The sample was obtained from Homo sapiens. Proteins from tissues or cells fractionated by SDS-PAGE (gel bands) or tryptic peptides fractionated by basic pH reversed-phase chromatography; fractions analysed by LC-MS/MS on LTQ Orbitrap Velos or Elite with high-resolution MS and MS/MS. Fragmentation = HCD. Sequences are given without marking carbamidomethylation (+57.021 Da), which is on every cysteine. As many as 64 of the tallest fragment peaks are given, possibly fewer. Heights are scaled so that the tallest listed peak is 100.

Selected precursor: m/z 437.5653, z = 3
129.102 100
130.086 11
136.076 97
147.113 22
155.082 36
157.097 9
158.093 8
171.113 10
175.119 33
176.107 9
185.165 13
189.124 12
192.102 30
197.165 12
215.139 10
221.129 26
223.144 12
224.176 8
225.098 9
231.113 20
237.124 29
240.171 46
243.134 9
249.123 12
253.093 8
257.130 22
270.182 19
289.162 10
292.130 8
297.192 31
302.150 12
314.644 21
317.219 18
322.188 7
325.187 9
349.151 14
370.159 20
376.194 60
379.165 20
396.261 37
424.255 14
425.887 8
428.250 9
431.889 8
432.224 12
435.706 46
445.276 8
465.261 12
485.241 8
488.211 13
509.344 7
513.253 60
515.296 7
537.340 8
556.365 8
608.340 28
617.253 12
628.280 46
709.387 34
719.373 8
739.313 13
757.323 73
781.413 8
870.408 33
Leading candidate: (carb)-KLGVIEDHSNR (confidence 0.99)
PTMs: carbamylation on the N-terminus
Molecular formula: C54H91N19O19
Bond coverage: 8 of 10
Order not fixed by the main ion series: K1-G3
Assigned peaks:
y1 +R	175.12
y2 +N	289.16
y3 +S	376.19
y4 +H	513.25
y4++	257.13
y5 +D	628.28
y5++	314.64
y6 +E	757.32
y6++	379.17
y7 +I	870.41
y7++	435.71
y8++ +V	485.24
y1-NH3	158.09
y6-H2O	739.31
y6-H2O++	370.16
b3-NH3	325.19
b4-NH3	424.26
b5-NH3	537.34
b7-NH3	781.41
precursor-NH3+++	431.89
int LGV	270.18
precursor-NH3+++ isotope	432.22